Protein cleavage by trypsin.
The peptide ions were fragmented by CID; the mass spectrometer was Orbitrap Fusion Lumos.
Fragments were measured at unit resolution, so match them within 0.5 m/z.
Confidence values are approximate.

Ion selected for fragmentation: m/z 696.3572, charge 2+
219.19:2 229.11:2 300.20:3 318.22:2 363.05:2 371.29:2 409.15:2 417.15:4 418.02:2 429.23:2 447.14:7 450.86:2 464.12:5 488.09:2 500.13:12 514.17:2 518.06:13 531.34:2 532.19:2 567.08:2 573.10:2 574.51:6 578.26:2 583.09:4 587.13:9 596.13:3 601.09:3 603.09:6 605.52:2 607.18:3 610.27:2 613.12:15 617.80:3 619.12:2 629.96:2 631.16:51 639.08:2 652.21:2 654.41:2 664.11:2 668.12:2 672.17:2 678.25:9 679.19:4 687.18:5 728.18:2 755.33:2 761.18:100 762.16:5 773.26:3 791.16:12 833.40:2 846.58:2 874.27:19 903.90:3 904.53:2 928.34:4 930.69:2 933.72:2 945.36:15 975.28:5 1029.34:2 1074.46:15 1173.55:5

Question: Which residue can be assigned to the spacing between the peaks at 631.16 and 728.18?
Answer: A difference of 97.02 is observed; it matches proline (P), residue mass 97.05.

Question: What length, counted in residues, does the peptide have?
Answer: Its length is 13 residues.

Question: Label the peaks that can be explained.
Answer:
363.05	y3
464.12	y4
500.13	b5-H2O
518.06	b5
587.13	y11++
613.12	b6-H2O
631.16	b6
687.18	precursor-H2O++
728.18	b7
761.18	y7
762.16	y7 isotope
874.27	y8
945.36	y9
1029.34	b10
1074.46	y10
1173.55	y11

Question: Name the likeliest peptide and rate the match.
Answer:
1) SMVEAIPSITTDK | 99%

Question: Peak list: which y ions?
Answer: y3, y4, y7, y8, y9, y10 and y11.